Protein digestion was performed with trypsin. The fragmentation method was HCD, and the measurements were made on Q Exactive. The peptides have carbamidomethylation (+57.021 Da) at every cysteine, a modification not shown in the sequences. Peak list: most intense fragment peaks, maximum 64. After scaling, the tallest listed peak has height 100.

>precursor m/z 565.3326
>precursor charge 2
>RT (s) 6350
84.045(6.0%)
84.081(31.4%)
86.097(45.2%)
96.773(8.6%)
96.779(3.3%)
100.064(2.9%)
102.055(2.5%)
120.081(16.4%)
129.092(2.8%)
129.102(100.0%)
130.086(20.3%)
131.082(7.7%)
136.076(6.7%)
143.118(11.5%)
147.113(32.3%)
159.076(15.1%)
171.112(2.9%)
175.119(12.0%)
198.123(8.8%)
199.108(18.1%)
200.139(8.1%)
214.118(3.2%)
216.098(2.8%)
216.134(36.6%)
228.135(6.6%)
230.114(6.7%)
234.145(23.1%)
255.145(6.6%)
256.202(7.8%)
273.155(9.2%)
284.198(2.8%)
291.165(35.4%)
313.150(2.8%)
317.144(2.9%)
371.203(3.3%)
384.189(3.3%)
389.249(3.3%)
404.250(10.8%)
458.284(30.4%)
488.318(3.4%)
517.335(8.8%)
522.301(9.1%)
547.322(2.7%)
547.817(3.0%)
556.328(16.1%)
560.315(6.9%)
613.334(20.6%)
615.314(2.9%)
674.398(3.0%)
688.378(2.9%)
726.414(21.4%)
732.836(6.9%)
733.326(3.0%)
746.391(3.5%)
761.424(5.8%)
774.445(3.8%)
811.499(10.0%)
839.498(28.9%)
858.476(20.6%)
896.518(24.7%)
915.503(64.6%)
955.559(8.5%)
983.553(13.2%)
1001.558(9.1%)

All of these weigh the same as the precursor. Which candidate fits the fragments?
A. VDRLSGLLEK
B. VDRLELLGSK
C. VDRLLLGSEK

B - VDRLELLGSK.

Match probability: 99%
Interpreted peaks: 129.102: y1-H2O, 86.097: imm. L/I, 216.134: y2-H2O, 291.165: y3, 147.113: y1, 84.081: imm. K-NH3, 458.284: y8²⁺, 839.498: b7, 896.518: b8, 234.145: y2, 726.414: b6, 613.334: b5, 130.086: y1-NH3, 556.328: precursor-H2O²⁺, 983.553: b9, 143.118: LG-CO internal, 404.250: y4, 811.499: a7, 273.155: y3-H2O, 517.335: y5, 955.559: a9, 84.045: imm. E-H2O, 371.203: b3, 171.112: LG internal, 284.198: LLG internal, 102.055: imm. E